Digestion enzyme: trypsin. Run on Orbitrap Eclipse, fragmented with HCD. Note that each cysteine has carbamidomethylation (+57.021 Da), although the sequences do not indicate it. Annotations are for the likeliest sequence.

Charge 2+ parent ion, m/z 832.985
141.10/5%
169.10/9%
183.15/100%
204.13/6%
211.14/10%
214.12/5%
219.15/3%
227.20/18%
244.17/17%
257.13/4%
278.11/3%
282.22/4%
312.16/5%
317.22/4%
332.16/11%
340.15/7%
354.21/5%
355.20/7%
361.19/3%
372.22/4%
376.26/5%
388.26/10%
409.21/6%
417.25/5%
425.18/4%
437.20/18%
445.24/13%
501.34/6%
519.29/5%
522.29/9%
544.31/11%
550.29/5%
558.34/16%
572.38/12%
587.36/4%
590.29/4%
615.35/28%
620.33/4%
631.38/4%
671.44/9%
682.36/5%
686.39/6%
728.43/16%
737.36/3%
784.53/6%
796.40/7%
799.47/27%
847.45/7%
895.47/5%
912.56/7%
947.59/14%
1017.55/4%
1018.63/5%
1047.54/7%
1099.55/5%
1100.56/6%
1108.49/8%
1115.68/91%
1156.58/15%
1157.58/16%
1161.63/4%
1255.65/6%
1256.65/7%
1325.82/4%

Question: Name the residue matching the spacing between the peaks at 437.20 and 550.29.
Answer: The difference is 113.09, which corresponds to leucine or isoleucine (L/I), residue mass 113.08.

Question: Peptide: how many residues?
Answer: Residue count: 16.

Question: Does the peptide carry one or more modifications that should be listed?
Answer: Yes, cyclisation to pyroglutamate on the N-terminus.

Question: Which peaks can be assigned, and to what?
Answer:
204.13  y(2)
317.22  y(3)
388.26  y(4)
501.34  y(5)
572.38  y(6)
671.44  y(7)
784.53  y(8)
947.59  y(9)
1018.63  y(10)
1115.68  y(11)
558.34  y(11)++
1325.82  y(13)
340.15  b(3)
437.20  b(4)
550.29  b(5)
312.16  a(3)
409.21  a(4)
522.29  a(5)
332.16  PAY internal
445.24  IPAY internal
544.31  PAYLV internal
615.35  PAYLVA internal

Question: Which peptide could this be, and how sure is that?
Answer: [Gln->pyro-Glu]-QEVPIPAYLVAIAIGK (confident, 99%)
Looks chimeric with: VGGAASFFCAASIVGGFVNYFQPK/3 at m/z 832.08, with b(3) 214.12, y(2) 244.17, y(3) 372.22, y(4) 519.29, b(7) 590.29, y(5) 682.36, b(8) 737.36, y(6) 796.40, y(7) 895.47, y(9) 1099.55, y(10) 1156.58, y(11) 1255.65